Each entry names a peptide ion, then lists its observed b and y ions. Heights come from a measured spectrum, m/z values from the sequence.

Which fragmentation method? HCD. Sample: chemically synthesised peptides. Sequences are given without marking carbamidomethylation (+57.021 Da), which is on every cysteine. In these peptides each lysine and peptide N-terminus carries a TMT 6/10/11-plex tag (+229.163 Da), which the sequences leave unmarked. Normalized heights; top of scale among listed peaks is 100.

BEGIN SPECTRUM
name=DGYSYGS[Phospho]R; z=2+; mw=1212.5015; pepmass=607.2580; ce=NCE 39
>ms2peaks
175.119 : 48 y1
345.197 : 58 b1
402.219 : 23 b2
565.282 : 66 b3
652.314 : 100 b4
815.377 : 33 b5
872.399 : 15 b6
END SPECTRUM

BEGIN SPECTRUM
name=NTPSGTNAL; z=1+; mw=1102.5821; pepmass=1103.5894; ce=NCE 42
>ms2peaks
344.213 : 100 b1
445.261 : 35 b2
542.314 : 1 b3
629.346 : 6 b4
686.367 : 5 b5
787.415 : 2 b6
901.458 : 3 b7
END SPECTRUM

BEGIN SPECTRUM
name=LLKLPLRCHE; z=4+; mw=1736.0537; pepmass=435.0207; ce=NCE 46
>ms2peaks
148.060 : 18 y1
285.119 : 15 y2
343.254 : 100 b1
406.198 : 1 y6^2
407.302 : 93 b3^2
431.644 : 2 b7^3
445.150 : 8 y3
456.338 : 40 b2
463.844 : 26 b4^2
512.370 : 1 b5^2
568.912 : 5 b6^2
601.251 : 5 y4
714.335 : 4 y5
811.388 : 13 y6
813.596 : 1 b3
924.472 : 2 y7
END SPECTRUM